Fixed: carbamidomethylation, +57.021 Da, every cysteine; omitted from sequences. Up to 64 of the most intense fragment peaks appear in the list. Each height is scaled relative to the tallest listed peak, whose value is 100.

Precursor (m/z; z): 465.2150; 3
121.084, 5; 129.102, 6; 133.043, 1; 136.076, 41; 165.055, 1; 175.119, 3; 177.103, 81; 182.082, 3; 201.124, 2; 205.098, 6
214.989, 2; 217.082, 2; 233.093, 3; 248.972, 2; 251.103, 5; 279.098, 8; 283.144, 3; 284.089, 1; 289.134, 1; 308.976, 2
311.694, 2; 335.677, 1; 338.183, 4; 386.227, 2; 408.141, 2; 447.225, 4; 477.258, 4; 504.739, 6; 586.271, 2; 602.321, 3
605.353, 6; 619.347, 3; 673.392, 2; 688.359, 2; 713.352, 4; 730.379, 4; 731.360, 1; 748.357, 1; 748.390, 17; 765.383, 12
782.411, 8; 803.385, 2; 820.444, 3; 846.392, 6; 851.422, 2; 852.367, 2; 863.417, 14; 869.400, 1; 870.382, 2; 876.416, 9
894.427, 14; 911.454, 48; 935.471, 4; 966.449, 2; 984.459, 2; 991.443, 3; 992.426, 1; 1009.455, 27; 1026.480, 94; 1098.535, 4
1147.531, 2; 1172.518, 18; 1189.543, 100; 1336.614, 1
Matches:
#1 GFYDECKRRY 99%
Mods: only the fixed ones
Molecular formula: C61H88N18O18S
Precursor mass error: -0.9 ppm
Intensity explained: 79%
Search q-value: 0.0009
Precursor neutral mass: 1392.623 Da
Interpreted peaks:
133.043 → immonium C(cam)
136.076 → immonium Y
177.103 → a2
182.082 → y1
205.098 → b2
251.103 → internal YD-CO
279.098 → internal YD
289.134 → internal CK
311.694 → y4^2
338.183 → y2
408.141 → internal YDE
447.225 → y6-H2O^2
477.258 → y3-NH3
504.739 → y7-H2O^2
586.271 → y8-H2O^2
605.353 → y4-NH3
765.383 → y5-NH3
782.411 → y5
894.427 → y6-NH3
911.454 → y6
1009.455 → y7-NH3
1026.480 → y7
1172.518 → y8-NH3
1189.543 → y8
1336.614 → y9

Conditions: Sample species: Caenorhabditis elegans. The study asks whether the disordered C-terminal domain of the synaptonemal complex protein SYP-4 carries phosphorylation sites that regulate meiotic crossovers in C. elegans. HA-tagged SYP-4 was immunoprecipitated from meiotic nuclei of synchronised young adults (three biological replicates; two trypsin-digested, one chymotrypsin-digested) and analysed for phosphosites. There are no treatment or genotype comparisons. Sample conditions: strain: syp-4::ha(ie29); gfp::cosa-1(meIs8); genotype: HA-tagged SYP-4, GFP-tagged COSA-1; material: meiotic nuclei from germline; time: young adult (48 hours after L1); medium: peptone-enriched nematode growth medium with E. coli OP50; treatment: bait: anti-HA antibody (SYP-4::HA); extract: anti-HA immunoprecipitation, in-gel digestion. Digestion was done with chymotrypsin.